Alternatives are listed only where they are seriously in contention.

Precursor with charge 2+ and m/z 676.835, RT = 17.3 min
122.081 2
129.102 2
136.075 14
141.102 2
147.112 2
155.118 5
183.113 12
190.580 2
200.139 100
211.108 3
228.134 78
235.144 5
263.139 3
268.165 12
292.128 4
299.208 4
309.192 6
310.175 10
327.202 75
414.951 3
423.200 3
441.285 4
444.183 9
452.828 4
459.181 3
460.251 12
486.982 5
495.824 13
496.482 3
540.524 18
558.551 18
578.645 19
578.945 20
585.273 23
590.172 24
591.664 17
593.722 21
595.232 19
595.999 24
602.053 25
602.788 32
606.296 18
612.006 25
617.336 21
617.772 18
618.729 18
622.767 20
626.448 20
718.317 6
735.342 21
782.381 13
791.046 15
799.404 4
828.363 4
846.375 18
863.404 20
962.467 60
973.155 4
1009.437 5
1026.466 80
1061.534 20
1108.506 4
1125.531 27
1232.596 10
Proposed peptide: NLVYQQM(+15.99)NQAK, secure, 99%
PTMs: oxidation on M7 | Formula: C57H93N17O19S | Calculated mass: 1351.6554 Da | Bonds covered: 6 of 10 | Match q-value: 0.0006 | Source protein: Dynein heavy chain (SS50377_15593, V6LJN2) | Order not fixed by the main ion series: N1-L2, Q6-M7, N8-A10
Explained peaks: 147.112 -> y1, 460.251 -> y4, 735.342 -> y6, 863.404 -> y7, 1026.466 -> y8, 1125.531 -> y9, 228.134 -> b2, 327.202 -> b3, 129.102 -> y1-H2O, 718.317 -> y6-NH3, 799.404 -> y7-CH4SO, 846.375 -> y7-NH3, 962.467 -> y8-CH4SO, 1009.437 -> y8-NH3, 1061.534 -> y9-CH4SO, 1108.506 -> y9-NH3, 211.108 -> b2-NH3, 309.192 -> b3-H2O, 310.175 -> b3-NH3, 200.139 -> a2, 299.208 -> a3, 235.144 -> int VY-CO, 263.139 -> int VY, 292.128 -> int YQ, 136.075 -> immonium Y

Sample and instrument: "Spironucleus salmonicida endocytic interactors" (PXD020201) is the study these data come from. Source species: Spironucleus salmonicida. Recorded for this sample: extract: native anti-HA co-immunoprecipitation eluate. The protease here was trypsin. The data come from Orbitrap Fusion Lumos.